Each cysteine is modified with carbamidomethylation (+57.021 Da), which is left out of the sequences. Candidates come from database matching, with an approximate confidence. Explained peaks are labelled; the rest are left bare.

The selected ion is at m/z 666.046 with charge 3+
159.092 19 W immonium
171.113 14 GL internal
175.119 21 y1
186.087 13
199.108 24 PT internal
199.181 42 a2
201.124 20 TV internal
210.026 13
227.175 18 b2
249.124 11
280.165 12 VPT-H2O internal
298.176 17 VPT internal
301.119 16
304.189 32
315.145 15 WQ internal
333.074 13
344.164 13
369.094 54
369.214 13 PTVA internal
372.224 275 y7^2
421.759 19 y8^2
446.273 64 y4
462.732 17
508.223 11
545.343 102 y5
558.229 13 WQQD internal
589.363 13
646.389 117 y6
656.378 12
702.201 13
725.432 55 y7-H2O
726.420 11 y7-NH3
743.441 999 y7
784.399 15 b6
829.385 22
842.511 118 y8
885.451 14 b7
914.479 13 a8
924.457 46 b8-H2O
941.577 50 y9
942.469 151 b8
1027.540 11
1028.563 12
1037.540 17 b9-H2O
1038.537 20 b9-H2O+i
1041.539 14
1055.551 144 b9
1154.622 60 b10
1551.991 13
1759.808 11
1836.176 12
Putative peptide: IIWQQDTGLVVPTVAVTR (0.99)
Formula: C91H150N24O26
Explained intensity: 89%
Species: Synechocystis sp.
Observed mass: 1995.116 Da

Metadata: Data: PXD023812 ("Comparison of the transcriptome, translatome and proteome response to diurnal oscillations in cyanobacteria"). Sample origin: Synechocystis sp. PCC 6803 substr. GT-I. Experimental condition: strain: PCC 6803 substrain GT-I; material: cells; medium: BG-11; setting: turbidostat photobioreactor, artificial day-night light regime, 7% CO2. The digestion used trypsin. How were the spectra acquired? On Q Exactive HF, using HCD.